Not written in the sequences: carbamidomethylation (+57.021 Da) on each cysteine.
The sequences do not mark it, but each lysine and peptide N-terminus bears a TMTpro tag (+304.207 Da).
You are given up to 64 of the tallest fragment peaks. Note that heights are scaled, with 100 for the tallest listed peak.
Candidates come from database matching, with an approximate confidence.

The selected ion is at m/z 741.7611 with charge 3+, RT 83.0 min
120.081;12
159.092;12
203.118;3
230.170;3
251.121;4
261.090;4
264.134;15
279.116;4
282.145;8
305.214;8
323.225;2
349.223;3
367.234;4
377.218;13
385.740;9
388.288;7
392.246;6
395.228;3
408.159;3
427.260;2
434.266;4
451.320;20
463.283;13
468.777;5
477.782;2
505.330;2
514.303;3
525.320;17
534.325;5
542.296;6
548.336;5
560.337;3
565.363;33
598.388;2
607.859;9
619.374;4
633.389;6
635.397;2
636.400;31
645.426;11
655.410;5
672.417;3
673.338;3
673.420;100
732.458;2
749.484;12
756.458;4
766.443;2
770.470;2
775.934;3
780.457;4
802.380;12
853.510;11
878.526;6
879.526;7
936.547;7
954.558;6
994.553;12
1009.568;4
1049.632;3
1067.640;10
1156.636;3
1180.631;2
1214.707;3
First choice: SAPLPPSIFMELANK
Chance of being right: 99%
Modified residues: only the fixed ones; Precursor error: -0.7 ppm; Bond coverage: 13 of 14; Protein: Farnesyl pyrophosphate synthase (Fdps, Q920E5); Position in protein: 333-347; Specificity: one end was not made by the enzyme
Explained peaks: {"b4+": 673.42, "y2+": 565.36, "y3+": 636.40, "y1+": 451.32, "int. PPS-H2O": 264.13, "b2+": 463.28, "F immonium": 120.08, "y4+": 749.48, "a4+": 645.43, "b8+": 1067.64, "int. PPS": 282.15, "whole tag": 305.21, "b7-H2O+": 936.55, "y5+ iso1": 879.53, "y5+": 878.53, "int. PPSIF": 542.30, "b1+": 392.25, "b7+": 954.56, "b4-H2O+": 655.41, "y2-NH3+": 548.34, "int. ME": 261.09, "int. FM": 279.12, "y6+": 1009.57, "int. FM-CO": 251.12, "y3-NH3+": 619.37, "int. FME": 408.16, "y7+": 1156.64, "b9+": 1214.71, "int. LPPS": 395.23, "y11++": 775.93, "b3+": 560.34, "int. PPSIFM": 673.34, "b8-H2O+": 1049.63, "y4-NH3+": 732.46, "b5+": 770.47}

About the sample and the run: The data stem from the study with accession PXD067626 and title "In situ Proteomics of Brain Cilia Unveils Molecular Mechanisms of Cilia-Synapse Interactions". Organism: Mus musculus. The digesting enzyme was trypsin. Peptide fragmentation: HCD.